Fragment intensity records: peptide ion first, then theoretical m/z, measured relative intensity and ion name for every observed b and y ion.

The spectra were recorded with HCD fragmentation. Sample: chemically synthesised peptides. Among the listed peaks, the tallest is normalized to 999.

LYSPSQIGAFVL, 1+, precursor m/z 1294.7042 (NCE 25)
```text
1) mz: 277.155 relInt: 16 label: b2
2) mz: 619.381 relInt: 173 label: y6
3) mz: 676.330 relInt: 383 label: b6
4) mz: 747.440 relInt: 85 label: y7
5) mz: 789.414 relInt: 931 label: b7
6) mz: 846.436 relInt: 181 label: b8
7) mz: 917.473 relInt: 614 label: b9
8) mz: 931.525 relInt: 911 label: y9
9) mz: 1018.557 relInt: 477 label: y10
10) mz: 1064.541 relInt: 965 label: b10
11) mz: 1163.609 relInt: 999 label: b11
```

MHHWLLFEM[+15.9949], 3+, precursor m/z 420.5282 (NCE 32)
```text
1) mz: 166.053 relInt: 999 label: y1
2) mz: 269.107 relInt: 192 label: b2
3) mz: 296.626 relInt: 76 label: b4 2+
4) mz: 353.168 relInt: 241 label: b5 2+
5) mz: 406.166 relInt: 629 label: b3
6) mz: 409.710 relInt: 220 label: b6 2+
7) mz: 483.244 relInt: 136 label: b7 2+
8) mz: 592.245 relInt: 301 label: b4
9) mz: 705.329 relInt: 542 label: b5
10) mz: 818.413 relInt: 359 label: b6
11) mz: 965.481 relInt: 92 label: b7
```

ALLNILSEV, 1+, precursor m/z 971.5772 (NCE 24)
```text
1) mz: 185.128 relInt: 20 label: b2
2) mz: 247.129 relInt: 7 label: y2
3) mz: 298.213 relInt: 51 label: b3
4) mz: 334.161 relInt: 19 label: y3
5) mz: 412.255 relInt: 365 label: b4
6) mz: 447.245 relInt: 50 label: y4
7) mz: 525.340 relInt: 999 label: b5
8) mz: 560.329 relInt: 95 label: y5
9) mz: 638.424 relInt: 665 label: b6
10) mz: 674.372 relInt: 101 label: y6
11) mz: 725.456 relInt: 231 label: b7
12) mz: 787.456 relInt: 68 label: y7
13) mz: 854.498 relInt: 395 label: b8
```

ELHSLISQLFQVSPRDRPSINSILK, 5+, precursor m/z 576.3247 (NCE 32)
```text
1) mz: 147.113 relInt: 283 label: y1
2) mz: 187.144 relInt: 24 label: y3 2+
3) mz: 243.134 relInt: 38 label: b2
4) mz: 260.197 relInt: 148 label: y2
5) mz: 380.193 relInt: 70 label: b3
6) mz: 390.716 relInt: 30 label: b7 2+
7) mz: 454.745 relInt: 71 label: b8 2+
8) mz: 467.225 relInt: 121 label: b4
9) mz: 527.974 relInt: 57 label: y14 3+
10) mz: 570.660 relInt: 262 label: y15 3+
11) mz: 579.321 relInt: 32 label: b15 3+
12) mz: 580.309 relInt: 283 label: b5
13) mz: 619.683 relInt: 999 label: y16 3+
14) mz: 657.378 relInt: 807 label: y17 3+
15) mz: 693.393 relInt: 219 label: b6
16) mz: 700.064 relInt: 199 label: y18 3+
17) mz: 729.074 relInt: 250 label: y19 3+
18) mz: 780.425 relInt: 81 label: b7
19) mz: 855.487 relInt: 74 label: y15 2+
20) mz: 871.525 relInt: 40 label: y8
21) mz: 908.484 relInt: 78 label: b8
22) mz: 929.021 relInt: 52 label: y16 2+
23) mz: 985.563 relInt: 31 label: y17 2+
```

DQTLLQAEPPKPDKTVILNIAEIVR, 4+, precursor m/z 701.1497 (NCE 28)
```text
1) mz: 175.119 relInt: 101 label: y1
2) mz: 244.093 relInt: 999 label: b2
3) mz: 274.187 relInt: 51 label: y2
4) mz: 345.140 relInt: 408 label: b3
5) mz: 387.271 relInt: 105 label: y3
6) mz: 407.743 relInt: 20 label: y7 2+
7) mz: 458.225 relInt: 107 label: b4
8) mz: 464.285 relInt: 21 label: y8 2+
9) mz: 516.314 relInt: 235 label: y4
10) mz: 570.349 relInt: 11 label: y15 3+
11) mz: 570.361 relInt: 11 label: y10 2+
12) mz: 571.309 relInt: 82 label: b5
13) mz: 587.351 relInt: 797 label: y5
14) mz: 611.327 relInt: 18 label: b11 2+
15) mz: 635.051 relInt: 373 label: y17 3+
16) mz: 663.374 relInt: 54 label: b18 3+
17) mz: 678.065 relInt: 22 label: y18 3+
18) mz: 699.367 relInt: 24 label: b6
19) mz: 700.435 relInt: 288 label: y6
20) mz: 701.744 relInt: 168 label: y19 3+
21) mz: 739.083 relInt: 253 label: b20 3+
22) mz: 744.430 relInt: 332 label: y20 3+
23) mz: 782.125 relInt: 655 label: y21 3+
24) mz: 790.972 relInt: 106 label: y14 2+
25) mz: 814.478 relInt: 750 label: y7
26) mz: 819.820 relInt: 366 label: y22 3+
27) mz: 853.502 relInt: 570 label: y23 3+
28) mz: 855.020 relInt: 21 label: y15 2+
29) mz: 899.447 relInt: 36 label: b8
30) mz: 903.546 relInt: 92 label: y16 2+
31) mz: 927.562 relInt: 476 label: y8
32) mz: 952.072 relInt: 904 label: y17 2+
33) mz: 994.557 relInt: 30 label: b18 2+
34) mz: 1016.594 relInt: 79 label: y18 2+
35) mz: 1040.646 relInt: 268 label: y9
36) mz: 1051.578 relInt: 14 label: b19 2+
37) mz: 1052.112 relInt: 242 label: y19 2+
38) mz: 1108.120 relInt: 44 label: b20 2+
39) mz: 1116.141 relInt: 89 label: y20 2+
40) mz: 1139.715 relInt: 50 label: y10
41) mz: 1172.684 relInt: 66 label: y21 2+
42) mz: 1240.762 relInt: 38 label: y11
```